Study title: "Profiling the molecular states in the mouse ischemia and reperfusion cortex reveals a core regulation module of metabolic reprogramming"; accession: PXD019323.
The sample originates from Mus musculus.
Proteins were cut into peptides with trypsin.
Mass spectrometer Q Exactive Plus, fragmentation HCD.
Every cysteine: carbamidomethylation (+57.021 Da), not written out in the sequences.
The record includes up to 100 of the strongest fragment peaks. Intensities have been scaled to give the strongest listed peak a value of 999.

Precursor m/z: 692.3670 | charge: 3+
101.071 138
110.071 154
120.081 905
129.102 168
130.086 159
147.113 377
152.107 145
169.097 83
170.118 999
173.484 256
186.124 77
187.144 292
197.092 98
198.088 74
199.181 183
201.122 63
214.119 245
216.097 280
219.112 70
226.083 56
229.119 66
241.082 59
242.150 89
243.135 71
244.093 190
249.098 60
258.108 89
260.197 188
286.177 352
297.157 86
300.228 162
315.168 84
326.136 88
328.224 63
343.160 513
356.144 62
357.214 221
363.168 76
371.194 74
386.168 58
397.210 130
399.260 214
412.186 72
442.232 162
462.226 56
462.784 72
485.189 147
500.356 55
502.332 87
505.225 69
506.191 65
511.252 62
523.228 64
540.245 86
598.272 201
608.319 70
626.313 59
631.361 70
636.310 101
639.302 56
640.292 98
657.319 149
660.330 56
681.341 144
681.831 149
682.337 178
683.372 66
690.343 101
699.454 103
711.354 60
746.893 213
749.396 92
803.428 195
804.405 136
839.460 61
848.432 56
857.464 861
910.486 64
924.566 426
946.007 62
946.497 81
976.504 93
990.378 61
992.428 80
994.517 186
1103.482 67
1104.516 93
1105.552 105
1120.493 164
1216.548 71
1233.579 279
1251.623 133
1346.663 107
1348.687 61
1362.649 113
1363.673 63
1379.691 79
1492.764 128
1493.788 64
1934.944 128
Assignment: no confident match
Measured neutral mass: 2074.079 Da